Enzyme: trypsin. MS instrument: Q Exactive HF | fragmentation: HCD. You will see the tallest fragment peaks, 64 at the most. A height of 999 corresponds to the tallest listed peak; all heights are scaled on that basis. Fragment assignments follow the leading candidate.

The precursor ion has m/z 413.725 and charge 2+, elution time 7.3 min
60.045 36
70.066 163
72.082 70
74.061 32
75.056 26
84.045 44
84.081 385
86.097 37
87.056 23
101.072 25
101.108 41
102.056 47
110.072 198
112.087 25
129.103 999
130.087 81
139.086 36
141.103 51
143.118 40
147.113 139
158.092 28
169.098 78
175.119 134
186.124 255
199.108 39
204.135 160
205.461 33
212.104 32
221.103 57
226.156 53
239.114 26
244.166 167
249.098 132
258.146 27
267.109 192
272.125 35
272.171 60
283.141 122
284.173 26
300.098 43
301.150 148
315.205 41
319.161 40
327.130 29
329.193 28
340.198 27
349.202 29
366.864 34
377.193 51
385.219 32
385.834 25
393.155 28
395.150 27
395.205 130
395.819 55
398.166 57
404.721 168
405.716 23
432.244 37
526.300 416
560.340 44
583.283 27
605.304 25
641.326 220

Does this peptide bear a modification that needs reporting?
No.

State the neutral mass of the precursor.
825.435 Da, which is the difference m/z − 1.00728 multiplied by 2.

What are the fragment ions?
ion	m/z
y1 +K	147.113
y2 +P	244.166
y3 +A	315.205
y5 +PN	526.300
y6 +D	641.326
b2 +GK	186.124
b3 +D	301.150
b6 +PNA	583.283
y1-H2O	129.103
y1-NH3	130.087
y2-H2O	226.156
b2-NH3	169.098
b3-H2O	283.141
prec-H2O++	404.721
int DPN	327.130
int DPNA	398.166
P immonium	70.066
K-NH3 immonium	84.081
N immonium	87.056
K immonium	101.108

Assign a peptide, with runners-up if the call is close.
1. GKDPNAPK (prob. 90%)

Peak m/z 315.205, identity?
What appears at m/z 315.205 is y3, namely the last 3 residues (APK), charge 1+.

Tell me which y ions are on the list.
y1, y2, y3, y5 and y6.